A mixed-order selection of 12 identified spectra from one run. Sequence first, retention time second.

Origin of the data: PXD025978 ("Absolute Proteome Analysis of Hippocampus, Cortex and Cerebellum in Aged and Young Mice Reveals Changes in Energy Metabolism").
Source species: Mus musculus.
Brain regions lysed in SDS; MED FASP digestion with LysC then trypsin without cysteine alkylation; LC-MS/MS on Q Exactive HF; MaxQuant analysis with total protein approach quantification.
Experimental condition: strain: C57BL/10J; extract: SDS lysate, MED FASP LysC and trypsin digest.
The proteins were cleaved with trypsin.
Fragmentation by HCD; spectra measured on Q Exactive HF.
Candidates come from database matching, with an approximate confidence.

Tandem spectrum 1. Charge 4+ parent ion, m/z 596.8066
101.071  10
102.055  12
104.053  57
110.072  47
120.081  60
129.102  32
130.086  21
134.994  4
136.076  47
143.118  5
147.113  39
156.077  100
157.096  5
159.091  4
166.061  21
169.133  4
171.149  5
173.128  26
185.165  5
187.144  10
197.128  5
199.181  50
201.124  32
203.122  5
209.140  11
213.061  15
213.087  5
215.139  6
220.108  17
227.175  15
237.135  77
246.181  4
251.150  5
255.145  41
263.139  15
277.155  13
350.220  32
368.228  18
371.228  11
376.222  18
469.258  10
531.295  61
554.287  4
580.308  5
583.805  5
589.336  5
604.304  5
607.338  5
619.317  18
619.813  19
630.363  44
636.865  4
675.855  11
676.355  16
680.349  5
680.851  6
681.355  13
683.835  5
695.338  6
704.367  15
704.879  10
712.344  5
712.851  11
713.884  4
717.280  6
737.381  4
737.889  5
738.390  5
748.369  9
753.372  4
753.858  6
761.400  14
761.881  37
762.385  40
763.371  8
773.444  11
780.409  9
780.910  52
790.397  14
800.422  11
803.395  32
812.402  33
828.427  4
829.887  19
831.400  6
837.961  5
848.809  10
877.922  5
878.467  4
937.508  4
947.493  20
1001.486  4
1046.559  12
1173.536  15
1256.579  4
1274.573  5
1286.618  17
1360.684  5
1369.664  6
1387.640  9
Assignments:
| m/z | ion |
|---|---|
| 156.077 | y1 +H |
| 255.145 | y2 +V |
| 368.228 | y3 +L |
| 531.295 | y4 +Y |
| 630.363 | y5 +V |
| 761.400 | y6 +M |
| 762.385 | y20+++ |
| 237.135 | b2 +VH |
| 350.220 | b3 +L |
| 580.308 | b5 +TE |
| 695.338 | b6 +N(deam) |
| 619.317 | b11++ |
| 675.855 | b12++ +I |
| 704.367 | b13++ +G |
| 761.881 | b14++ +D |
| 812.402 | b15++ +T |
| 877.922 | b16++ +M |
| 753.372 | b14-NH3++ |
| 803.395 | b15-H2O++ |
| 209.140 | a2 |
| 187.144 | internal-LT-CO |
| 197.128 | internal-LT-H2O |
| 215.139 | internal-LT |
| 251.150 | internal-HL |
| 263.139 | internal-VY |
| 277.155 | internal-YL |
| 376.222 | internal-VYL |
| 102.055 | immonium E |
| 104.053 | immonium M |
| 110.072 | immonium H |
| 136.076 | immonium Y |
| 619.813 | b11++ M+1 |
| 676.355 | b12++ M+1 |
Leading candidate: VHLTEN(deam)GLRTDIGDTMVYLVH
Confidence: 0.98
RT (min): 95.9

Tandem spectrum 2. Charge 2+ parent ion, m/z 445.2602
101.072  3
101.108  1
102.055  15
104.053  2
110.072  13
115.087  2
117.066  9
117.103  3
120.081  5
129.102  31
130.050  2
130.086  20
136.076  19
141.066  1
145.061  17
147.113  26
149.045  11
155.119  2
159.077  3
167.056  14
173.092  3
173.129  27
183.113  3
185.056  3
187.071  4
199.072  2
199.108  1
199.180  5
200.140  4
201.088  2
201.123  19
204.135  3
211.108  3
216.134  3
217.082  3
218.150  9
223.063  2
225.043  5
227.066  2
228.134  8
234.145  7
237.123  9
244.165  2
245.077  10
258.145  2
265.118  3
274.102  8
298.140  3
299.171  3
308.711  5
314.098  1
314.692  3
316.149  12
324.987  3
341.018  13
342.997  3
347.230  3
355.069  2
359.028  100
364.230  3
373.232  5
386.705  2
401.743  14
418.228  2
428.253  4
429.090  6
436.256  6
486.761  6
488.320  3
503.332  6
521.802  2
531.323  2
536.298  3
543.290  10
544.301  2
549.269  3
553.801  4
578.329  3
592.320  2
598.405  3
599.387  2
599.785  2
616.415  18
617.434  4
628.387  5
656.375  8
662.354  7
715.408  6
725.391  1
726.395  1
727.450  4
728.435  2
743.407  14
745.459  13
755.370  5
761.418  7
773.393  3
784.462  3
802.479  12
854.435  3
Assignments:
| m/z | ion |
|---|---|
| 147.113 | y1 +K |
| 234.145 | y2 +S |
| 347.230 | y3 +L |
| 503.332 | y4 +R |
| 616.415 | y5 +L |
| 308.711 | y5++ |
| 745.459 | y6 +E |
| 373.232 | y6++ |
| 802.479 | y7 +G |
| 401.743 | y7++ |
| 145.061 | b2 +SG |
| 274.102 | b3 +E |
| 543.290 | b5 +LR |
| 656.375 | b6 +L |
| 743.407 | b7 +S |
| 129.102 | y1-H2O |
| 130.086 | y1-NH3 |
| 216.134 | y2-H2O |
| 598.405 | y5-H2O |
| 599.387 | y5-NH3 |
| 727.450 | y6-H2O |
| 728.435 | y6-NH3 |
| 364.230 | y6-H2O++ |
| 784.462 | y7-H2O |
| 725.391 | b7-H2O |
| 117.066 | a2 |
| 715.408 | a7 |
| 436.256 | p-H2O++ |
| 101.108 | immonium K |
| 102.055 | immonium E |
Leading candidate: SGELRLSK
Confidence: 0.99
RT (min): 39.0

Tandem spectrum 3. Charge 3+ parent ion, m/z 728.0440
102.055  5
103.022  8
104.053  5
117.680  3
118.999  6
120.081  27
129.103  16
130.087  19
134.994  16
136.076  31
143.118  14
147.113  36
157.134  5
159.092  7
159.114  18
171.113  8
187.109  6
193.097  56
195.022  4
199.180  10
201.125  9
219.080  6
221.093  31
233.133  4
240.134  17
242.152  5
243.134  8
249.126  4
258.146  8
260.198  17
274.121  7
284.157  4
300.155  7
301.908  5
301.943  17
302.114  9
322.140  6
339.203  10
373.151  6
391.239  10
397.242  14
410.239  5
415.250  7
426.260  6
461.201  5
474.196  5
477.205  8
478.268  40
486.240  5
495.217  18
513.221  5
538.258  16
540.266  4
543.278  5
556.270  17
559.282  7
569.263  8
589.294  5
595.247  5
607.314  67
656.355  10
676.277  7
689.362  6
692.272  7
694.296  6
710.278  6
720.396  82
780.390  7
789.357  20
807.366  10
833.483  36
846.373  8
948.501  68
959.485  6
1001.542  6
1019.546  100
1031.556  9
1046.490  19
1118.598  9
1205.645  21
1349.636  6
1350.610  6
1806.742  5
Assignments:
| m/z | ion |
|---|---|
| 147.113 | y1 +K |
| 260.198 | y2 +L |
| 391.239 | y3 +M |
| 478.268 | y4 +S |
| 607.314 | y5 +E |
| 720.396 | y6 +I |
| 833.483 | y7 +L |
| 948.501 | y8 +D |
| 1019.546 | y9 +A |
| 1118.598 | y10 +V |
| 1205.645 | y11 +S |
| 221.093 | b2 +GY |
| 322.140 | b3 +T |
| 807.366 | b7 |
| 1349.636 | b13 |
| 129.103 | y1-H2O |
| 130.087 | y1-NH3 |
| 589.294 | y5-H2O |
| 1001.542 | y9-H2O |
| 676.277 | b6-H2O |
| 789.357 | b7-H2O |
| 846.373 | b8-H2O |
| 1046.490 | b10-H2O |
| 193.097 | a2 |
| 143.118 | internal-IG-CO |
| 159.114 | internal-SV-CO |
| 171.113 | internal-IG |
| 187.109 | internal-SV |
| 201.125 | internal-LS |
| 219.080 | internal-SM |
| 240.134 | internal-GLS-H2O |
| 242.152 | internal-AIG |
| 243.134 | internal-IE |
| 258.146 | internal-GLS |
| 274.121 | internal-N(deam)W-CO |
| 300.155 | internal-ADL |
| 302.114 | internal-N(deam)W |
| 373.151 | internal-N(deam)WA |
| 474.196 | internal-TN(deam)WA |
| 102.055 | immonium E |
| 104.053 | immonium M |
| 136.076 | immonium Y |
| 159.092 | immonium W |
Leading candidate: GYTN(deam)WAIGLSVADLIESMLK
Confidence: 0.95
RT (min): 107.2

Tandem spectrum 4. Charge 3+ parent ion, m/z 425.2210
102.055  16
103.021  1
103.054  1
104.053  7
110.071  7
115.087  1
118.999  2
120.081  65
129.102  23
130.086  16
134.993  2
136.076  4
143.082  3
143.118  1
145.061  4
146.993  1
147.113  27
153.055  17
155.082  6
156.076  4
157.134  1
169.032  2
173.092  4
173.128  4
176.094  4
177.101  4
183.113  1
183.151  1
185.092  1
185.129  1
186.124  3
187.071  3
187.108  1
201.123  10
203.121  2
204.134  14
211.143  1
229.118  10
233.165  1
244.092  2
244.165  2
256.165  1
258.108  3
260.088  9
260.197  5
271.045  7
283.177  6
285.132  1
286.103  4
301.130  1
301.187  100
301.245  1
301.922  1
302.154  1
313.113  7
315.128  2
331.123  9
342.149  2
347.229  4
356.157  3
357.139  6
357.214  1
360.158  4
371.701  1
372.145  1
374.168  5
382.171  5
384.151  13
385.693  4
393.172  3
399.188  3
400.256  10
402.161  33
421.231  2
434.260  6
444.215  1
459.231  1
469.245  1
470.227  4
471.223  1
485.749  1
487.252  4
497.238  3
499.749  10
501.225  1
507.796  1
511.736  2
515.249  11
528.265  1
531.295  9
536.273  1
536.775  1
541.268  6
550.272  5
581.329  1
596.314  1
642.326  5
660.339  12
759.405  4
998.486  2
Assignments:
| m/z | ion |
|---|---|
| 147.113 | y1 +K |
| 204.134 | y2 +G |
| 301.187 | y3 +P |
| 400.256 | y4 +V |
| 531.295 | y5 +M |
| 660.339 | y6 +E |
| 759.405 | y7 +V |
| 145.061 | b2 +SG |
| 260.088 | b3 +D |
| 331.123 | b4 +A |
| 402.161 | b5 +A |
| 515.249 | b6 +I |
| 129.102 | y1-H2O |
| 130.086 | y1-NH3 |
| 186.124 | y2-H2O |
| 187.108 | y2-NH3 |
| 283.177 | y3-H2O |
| 642.326 | y6-H2O |
| 313.113 | b4-H2O |
| 384.151 | b5-H2O |
| 497.238 | b6-H2O |
| 374.168 | a5 |
| 487.252 | a6 |
| 115.087 | internal-AA-CO |
| 143.082 | internal-AA |
| 155.082 | internal-PG |
| 157.134 | internal-AI-CO |
| 185.129 | internal-AI |
| 187.071 | internal-DA |
| 201.123 | internal-VE-CO |
| 229.118 | internal-VE |
| 244.092 | internal-GDA |
| 256.165 | internal-AAI |
| 258.108 | internal-DAA |
| 315.128 | internal-GDAA |
| 342.149 | internal-VEM-H2O |
| 360.158 | internal-VEM |
| 459.231 | internal-VEMV |
| 102.055 | immonium E |
| 104.053 | immonium M |
Leading candidate: SGDAAIVEMVPGK
Confidence: 0.99
RT (min): 67.7

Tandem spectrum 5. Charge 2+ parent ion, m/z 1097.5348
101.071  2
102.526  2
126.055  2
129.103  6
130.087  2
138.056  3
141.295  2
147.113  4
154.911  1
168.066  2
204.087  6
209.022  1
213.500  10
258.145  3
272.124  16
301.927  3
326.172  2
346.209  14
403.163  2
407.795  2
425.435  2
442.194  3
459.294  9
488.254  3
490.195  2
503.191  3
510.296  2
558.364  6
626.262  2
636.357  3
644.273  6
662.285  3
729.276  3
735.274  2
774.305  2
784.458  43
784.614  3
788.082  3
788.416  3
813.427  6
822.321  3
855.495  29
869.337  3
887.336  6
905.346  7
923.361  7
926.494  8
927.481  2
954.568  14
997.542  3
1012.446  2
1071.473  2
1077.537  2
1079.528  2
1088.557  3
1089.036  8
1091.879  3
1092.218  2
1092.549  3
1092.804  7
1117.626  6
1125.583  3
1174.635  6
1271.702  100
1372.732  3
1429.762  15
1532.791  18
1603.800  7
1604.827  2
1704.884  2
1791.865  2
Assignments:
| m/z | ion |
|---|---|
| 147.113 | y1 +K |
| 346.209 | y3 +AQ |
| 459.294 | y4 +L |
| 558.364 | y5 +V |
| 784.458 | y7 +PE |
| 855.495 | y8 +A |
| 954.568 | y9 +V |
| 1117.626 | y10 +Y |
| 1174.635 | y11 +G |
| 1271.702 | y12 +P |
| 636.357 | y12++ |
| 1372.732 | y13 +T |
| 1429.762 | y14 +G |
| 1532.791 | y15 +C |
| 1603.800 | y16 +A |
| 1704.884 | y17 +T |
| 1791.865 | y18 +S |
| 272.124 | b3 +GDV |
| 403.163 | b4 +M |
| 490.195 | b5 +S |
| 662.285 | b7 +TA |
| 822.321 | b9 +CG |
| 923.361 | b10 +T |
| 129.103 | y1-H2O |
| 130.087 | y1-NH3 |
| 258.145 | y2-NH3 |
| 644.273 | b7-H2O |
| 905.346 | b10-H2O |
| 1089.036 | p-NH3++ |
| 326.172 | internal-PEV |
| 488.254 | internal-PGYVA |
| 510.296 | internal-PEVLA |
| 101.071 | immonium Q |
Leading candidate: GDVMSTACGTPGYVAPEVLAQK
Confidence: 0.99
RT (min): 87.7

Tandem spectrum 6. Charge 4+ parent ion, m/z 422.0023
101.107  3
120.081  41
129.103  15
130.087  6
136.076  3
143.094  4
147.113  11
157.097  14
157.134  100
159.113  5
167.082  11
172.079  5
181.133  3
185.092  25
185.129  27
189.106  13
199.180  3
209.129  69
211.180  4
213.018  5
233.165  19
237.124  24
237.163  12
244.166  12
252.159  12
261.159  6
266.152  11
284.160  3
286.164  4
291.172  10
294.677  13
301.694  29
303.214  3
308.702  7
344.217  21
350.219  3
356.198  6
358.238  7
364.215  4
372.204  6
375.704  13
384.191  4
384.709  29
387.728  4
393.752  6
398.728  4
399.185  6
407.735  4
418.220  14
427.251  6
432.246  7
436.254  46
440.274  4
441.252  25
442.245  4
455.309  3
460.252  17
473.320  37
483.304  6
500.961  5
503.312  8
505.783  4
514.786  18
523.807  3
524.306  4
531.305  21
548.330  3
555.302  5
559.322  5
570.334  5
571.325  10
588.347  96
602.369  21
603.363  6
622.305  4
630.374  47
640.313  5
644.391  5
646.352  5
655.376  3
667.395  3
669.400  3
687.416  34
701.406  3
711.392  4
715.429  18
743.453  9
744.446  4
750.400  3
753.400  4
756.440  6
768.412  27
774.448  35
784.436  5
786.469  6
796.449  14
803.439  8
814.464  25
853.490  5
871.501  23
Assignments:
| m/z | ion |
|---|---|
| 147.113 | y1 +K |
| 303.214 | y2 +R |
| 473.320 | y4 +GI |
| 237.163 | y4++ |
| 588.347 | y5 +N(deam) |
| 294.677 | y5++ |
| 687.416 | y6 +V |
| 774.448 | y7 +S |
| 387.728 | y7++ |
| 871.501 | y8 +P |
| 436.254 | y8++ |
| 291.172 | y8+++ |
| 500.961 | y13+++ |
| 185.129 | b2 +AL |
| 715.429 | b6 |
| 129.103 | y1-H2O |
| 130.087 | y1-NH3 |
| 455.309 | y4-H2O |
| 571.325 | y5-NH3 |
| 286.164 | y5-NH3++ |
| 756.440 | y7-H2O |
| 853.490 | y8-H2O |
| 427.251 | y8-H2O++ |
| 157.134 | a2 |
| 157.097 | internal-PS-CO |
| 167.082 | internal-PS-H2O |
| 185.092 | internal-PS |
| 233.165 | internal-LF-CO |
| 261.159 | internal-LF |
| 266.152 | internal-VPS-H2O |
| 284.160 | internal-VPS |
| 399.185 | internal-PSVN(deam) |
| 418.220 | internal-FNR |
| 483.304 | internal-NRLV |
| 531.305 | internal-LFNR |
| 101.107 | immonium K |
| 120.081 | immonium F |
Leading candidate: ALFNRLVPSVN(deam)GIRK
Confidence: 0.99
RT (min): 71.7

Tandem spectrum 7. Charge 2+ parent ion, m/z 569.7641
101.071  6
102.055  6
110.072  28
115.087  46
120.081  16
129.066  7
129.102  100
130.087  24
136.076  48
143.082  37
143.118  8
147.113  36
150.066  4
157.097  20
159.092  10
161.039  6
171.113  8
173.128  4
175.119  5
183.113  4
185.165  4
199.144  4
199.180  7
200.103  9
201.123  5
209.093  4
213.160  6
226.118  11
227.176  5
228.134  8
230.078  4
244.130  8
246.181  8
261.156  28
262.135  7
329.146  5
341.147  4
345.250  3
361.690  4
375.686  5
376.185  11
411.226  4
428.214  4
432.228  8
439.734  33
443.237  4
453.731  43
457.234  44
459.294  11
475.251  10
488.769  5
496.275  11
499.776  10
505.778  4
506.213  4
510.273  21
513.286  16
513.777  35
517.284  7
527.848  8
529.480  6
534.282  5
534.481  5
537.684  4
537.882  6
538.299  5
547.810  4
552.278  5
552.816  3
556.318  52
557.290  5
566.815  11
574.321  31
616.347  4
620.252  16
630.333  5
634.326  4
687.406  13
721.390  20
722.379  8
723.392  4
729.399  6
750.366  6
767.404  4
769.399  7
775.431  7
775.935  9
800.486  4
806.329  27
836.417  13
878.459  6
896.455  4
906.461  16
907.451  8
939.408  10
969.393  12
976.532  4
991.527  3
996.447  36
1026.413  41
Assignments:
| m/z | ion |
|---|---|
| 147.113 | y1 +K |
| 246.181 | y2 +V |
| 345.250 | y3 +V |
| 459.294 | y4 +N |
| 574.321 | y5 +N(deam) |
| 721.390 | y6 +F |
| 836.417 | y7 +D |
| 996.447 | y9 +GC |
| 143.082 | b2 +AA |
| 200.103 | b3 +G |
| 129.102 | y1-H2O |
| 130.087 | y1-NH3 |
| 557.290 | y5-NH3 |
| 115.087 | a2 |
| 329.146 | internal-N(deam)NV |
| 428.214 | internal-N(deam)NVV |
| 120.081 | immonium F |
Leading candidate: AAGCDFN(deam)NVVK
Confidence: 0.90
Alternatives: AAGCDFNN(deam)VVK [0.05]
The site of the modification is ambiguous.
RT (min): 49.0

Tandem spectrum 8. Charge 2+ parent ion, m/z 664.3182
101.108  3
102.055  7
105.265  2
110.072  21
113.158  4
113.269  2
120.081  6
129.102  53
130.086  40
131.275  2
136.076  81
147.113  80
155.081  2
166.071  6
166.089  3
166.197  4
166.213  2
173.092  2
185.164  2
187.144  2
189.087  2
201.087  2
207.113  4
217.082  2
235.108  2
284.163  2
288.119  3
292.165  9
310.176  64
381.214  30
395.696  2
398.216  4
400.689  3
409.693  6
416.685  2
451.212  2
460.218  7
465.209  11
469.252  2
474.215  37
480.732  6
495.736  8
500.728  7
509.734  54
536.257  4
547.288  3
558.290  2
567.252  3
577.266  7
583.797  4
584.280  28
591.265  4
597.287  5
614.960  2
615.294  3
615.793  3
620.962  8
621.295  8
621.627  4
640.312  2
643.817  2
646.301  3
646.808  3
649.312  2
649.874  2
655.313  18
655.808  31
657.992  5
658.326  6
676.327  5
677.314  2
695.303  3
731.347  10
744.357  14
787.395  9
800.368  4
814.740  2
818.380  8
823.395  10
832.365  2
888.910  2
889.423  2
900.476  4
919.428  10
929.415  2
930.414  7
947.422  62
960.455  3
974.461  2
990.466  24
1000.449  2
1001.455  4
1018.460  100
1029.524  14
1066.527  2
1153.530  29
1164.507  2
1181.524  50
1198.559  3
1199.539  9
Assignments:
| m/z | ion |
|---|---|
| 147.113 | y1 +K |
| 310.176 | y2 +Y |
| 381.214 | y3 +A |
| 597.287 | y5 +SE |
| 744.357 | y6 +F |
| 930.414 | y8 +AD |
| 615.793 | y11++ +GSR |
| 155.081 | b2 +PG |
| 398.216 | b4 +SR |
| 469.252 | b5 +A |
| 584.280 | b6 +D |
| 731.347 | b7 +F |
| 818.380 | b8 +S |
| 409.693 | b8++ |
| 947.422 | b9 +E |
| 474.215 | b9++ |
| 1018.460 | b10 +A |
| 509.734 | b10++ |
| 1181.524 | b11 +Y |
| 591.265 | b11++ |
| 129.102 | y1-H2O |
| 130.086 | y1-NH3 |
| 292.165 | y2-H2O |
| 567.252 | b6-NH3 |
| 800.368 | b8-H2O |
| 400.689 | b8-H2O++ |
| 929.415 | b9-H2O |
| 465.209 | b9-H2O++ |
| 1000.449 | b10-H2O |
| 500.728 | b10-H2O++ |
| 1164.507 | b11-NH3 |
| 919.428 | a9 |
| 990.466 | a10 |
| 1153.530 | a11 |
| 655.313 | p-H2O++ |
| 655.808 | p-NH3++ |
| 173.092 | internal-EA-CO |
| 189.087 | internal-SE-CO |
| 201.087 | internal-EA |
| 207.113 | internal-FS-CO |
| 217.082 | internal-SE |
| 235.108 | internal-FS |
| 288.119 | internal-SEA |
| 101.108 | immonium K |
| 102.055 | immonium E |
| 120.081 | immonium F |
| 136.076 | immonium Y |
Leading candidate: PGSRADFSEAYK
Confidence: 0.99
RT (min): 52.7

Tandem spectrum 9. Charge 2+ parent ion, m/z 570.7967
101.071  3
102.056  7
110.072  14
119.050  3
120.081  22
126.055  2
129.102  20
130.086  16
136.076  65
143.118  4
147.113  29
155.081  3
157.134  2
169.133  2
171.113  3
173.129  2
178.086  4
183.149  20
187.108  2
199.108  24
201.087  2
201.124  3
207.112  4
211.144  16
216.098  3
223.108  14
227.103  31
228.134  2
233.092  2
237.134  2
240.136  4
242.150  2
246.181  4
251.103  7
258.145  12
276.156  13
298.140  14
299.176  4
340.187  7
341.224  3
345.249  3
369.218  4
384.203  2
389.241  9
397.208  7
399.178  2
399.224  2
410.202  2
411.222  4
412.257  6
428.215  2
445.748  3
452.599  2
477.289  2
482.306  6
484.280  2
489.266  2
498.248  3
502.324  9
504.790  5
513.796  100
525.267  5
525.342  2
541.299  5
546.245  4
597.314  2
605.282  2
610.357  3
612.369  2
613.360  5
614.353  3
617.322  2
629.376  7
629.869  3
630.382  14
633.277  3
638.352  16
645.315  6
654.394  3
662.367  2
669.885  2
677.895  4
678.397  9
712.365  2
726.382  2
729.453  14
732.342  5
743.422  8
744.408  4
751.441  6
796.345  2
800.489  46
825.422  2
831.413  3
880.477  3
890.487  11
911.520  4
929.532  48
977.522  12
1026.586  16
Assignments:
| m/z | ion |
|---|---|
| 147.113 | y1 +K |
| 246.181 | y2 +V |
| 345.249 | y3 +V |
| 482.306 | y4 +H |
| 629.376 | y5 +F |
| 743.422 | y6 +N |
| 890.487 | y7 +F |
| 445.748 | y7++ |
| 977.522 | y8 +S |
| 489.266 | y8++ |
| 251.103 | b2 +YS |
| 796.345 | b6 |
| 129.102 | y1-H2O |
| 130.086 | y1-NH3 |
| 233.092 | b2-H2O |
| 223.108 | a2 |
| 384.203 | internal-FHV |
| 399.178 | internal-NFH |
| 498.248 | internal-NFHV |
| 546.245 | internal-FNFH |
| 110.072 | immonium H |
| 120.081 | immonium F |
| 136.076 | immonium Y |
Leading candidate: YSFNFHVVK
Confidence: 0.99
RT (min): 75.7

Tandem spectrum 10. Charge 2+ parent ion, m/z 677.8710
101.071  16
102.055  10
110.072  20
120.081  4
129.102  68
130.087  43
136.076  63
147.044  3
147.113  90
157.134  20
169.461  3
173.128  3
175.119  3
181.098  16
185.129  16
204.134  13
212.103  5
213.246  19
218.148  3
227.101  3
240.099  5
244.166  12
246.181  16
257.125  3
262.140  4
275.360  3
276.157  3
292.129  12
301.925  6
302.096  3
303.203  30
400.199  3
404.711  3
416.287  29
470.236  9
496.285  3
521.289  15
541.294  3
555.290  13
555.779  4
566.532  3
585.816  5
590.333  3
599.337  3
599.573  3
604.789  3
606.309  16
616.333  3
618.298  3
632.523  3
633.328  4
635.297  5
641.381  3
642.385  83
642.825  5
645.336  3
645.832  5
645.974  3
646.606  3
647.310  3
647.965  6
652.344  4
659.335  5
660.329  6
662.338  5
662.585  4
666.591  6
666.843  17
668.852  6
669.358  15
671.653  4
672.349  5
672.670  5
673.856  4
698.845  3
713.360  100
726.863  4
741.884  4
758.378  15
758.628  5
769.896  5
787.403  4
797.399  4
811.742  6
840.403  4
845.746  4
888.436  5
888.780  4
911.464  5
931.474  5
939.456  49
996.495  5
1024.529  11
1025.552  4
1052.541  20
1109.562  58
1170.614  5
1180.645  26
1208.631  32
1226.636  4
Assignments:
| m/z | ion |
|---|---|
| 147.113 | y1 +K |
| 246.181 | y2 +V |
| 303.203 | y3 +G |
| 416.287 | y4 +L |
| 642.385 | y6 +PE |
| 521.289 | y9++ +QRD |
| 1170.614 | y10 +E |
| 585.816 | y10++ |
| 185.129 | b2 +AL |
| 713.360 | b6 |
| 939.456 | b8 +PE |
| 470.236 | b8++ |
| 1052.541 | b9 +L |
| 1109.562 | b10 +G |
| 555.290 | b10++ |
| 1208.631 | b11 +V |
| 129.102 | y1-H2O |
| 130.087 | y1-NH3 |
| 157.134 | a2 |
| 911.464 | a8 |
| 669.358 | p-NH3++ |
| 227.101 | internal-PE |
| 101.071 | immonium Q |
| 102.055 | immonium E |
Leading candidate: ALEQRDPELGVK
Confidence: 0.99
RT (min): 38.9

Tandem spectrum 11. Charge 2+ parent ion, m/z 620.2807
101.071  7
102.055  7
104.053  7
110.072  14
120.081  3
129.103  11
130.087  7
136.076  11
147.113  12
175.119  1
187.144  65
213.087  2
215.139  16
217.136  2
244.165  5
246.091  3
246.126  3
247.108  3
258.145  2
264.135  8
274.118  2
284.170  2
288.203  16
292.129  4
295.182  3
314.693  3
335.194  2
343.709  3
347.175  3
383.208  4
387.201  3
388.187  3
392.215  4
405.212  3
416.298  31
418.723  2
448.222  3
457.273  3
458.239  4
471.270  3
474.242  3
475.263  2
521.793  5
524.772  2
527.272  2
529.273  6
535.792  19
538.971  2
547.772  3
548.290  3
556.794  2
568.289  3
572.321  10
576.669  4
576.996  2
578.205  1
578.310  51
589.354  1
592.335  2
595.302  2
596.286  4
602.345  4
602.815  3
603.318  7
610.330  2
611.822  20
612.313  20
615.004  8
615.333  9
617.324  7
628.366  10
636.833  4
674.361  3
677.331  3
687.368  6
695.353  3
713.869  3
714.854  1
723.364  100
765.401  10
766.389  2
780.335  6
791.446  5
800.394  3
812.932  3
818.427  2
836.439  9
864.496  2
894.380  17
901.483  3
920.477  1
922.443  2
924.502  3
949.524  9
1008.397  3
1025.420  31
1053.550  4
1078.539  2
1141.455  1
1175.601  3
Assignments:
| m/z | ion |
|---|---|
| 147.113 | y1 +K |
| 244.165 | y2 +P |
| 347.175 | y3 +C |
| 448.222 | y4 +T |
| 677.331 | y6 +TQ |
| 780.335 | y7 +C |
| 894.380 | y8 +N |
| 1025.420 | y9 +M |
| 215.139 | b2 +TI |
| 129.103 | y1-H2O |
| 130.087 | y1-NH3 |
| 1008.397 | y9-NH3 |
| 187.144 | a2 |
| 101.071 | immonium Q |
| 104.053 | immonium M |
Leading candidate: TIMNCTQTCPK
Confidence: 0.99
RT (min): 44.7

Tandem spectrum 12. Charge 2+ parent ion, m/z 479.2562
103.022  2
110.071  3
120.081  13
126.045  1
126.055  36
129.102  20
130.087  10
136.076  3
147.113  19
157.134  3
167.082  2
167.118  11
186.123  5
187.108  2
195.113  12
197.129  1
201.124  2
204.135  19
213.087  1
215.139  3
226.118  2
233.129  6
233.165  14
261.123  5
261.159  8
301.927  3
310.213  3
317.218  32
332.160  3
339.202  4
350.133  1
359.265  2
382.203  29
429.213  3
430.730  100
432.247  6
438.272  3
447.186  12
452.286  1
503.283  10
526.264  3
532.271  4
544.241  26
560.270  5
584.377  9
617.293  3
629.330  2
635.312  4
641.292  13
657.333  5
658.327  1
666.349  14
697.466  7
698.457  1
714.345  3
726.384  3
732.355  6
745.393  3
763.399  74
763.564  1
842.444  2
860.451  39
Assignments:
| m/z | ion |
|---|---|
| 147.113 | y1 +K |
| 204.135 | y2 +G |
| 317.218 | y3 +L |
| 432.247 | y4 +D |
| 503.283 | y5 +A |
| 666.349 | y6 +Y |
| 763.399 | y7 +P |
| 382.203 | y7++ |
| 860.451 | y8 +P |
| 430.730 | y8++ |
| 195.113 | b2 +PP |
| 526.264 | b5 +PYA |
| 641.292 | b6 +D |
| 129.102 | y1-H2O |
| 130.087 | y1-NH3 |
| 186.123 | y2-H2O |
| 187.108 | y2-NH3 |
| 745.393 | y7-H2O |
| 842.444 | y8-H2O |
| 167.118 | a2 |
| 233.129 | internal-PY-CO |
| 261.123 | internal-PY |
| 332.160 | internal-PYA |
| 350.133 | internal-YAD |
| 429.213 | internal-PPYA |
| 447.186 | internal-PYAD |
| 544.241 | internal-PPYAD |
| 560.270 | internal-PYADL |
| 617.293 | internal-PYADLG |
| 136.076 | immonium Y |
Leading candidate: PPPYADLGK
Confidence: 0.99
RT (min): 91.3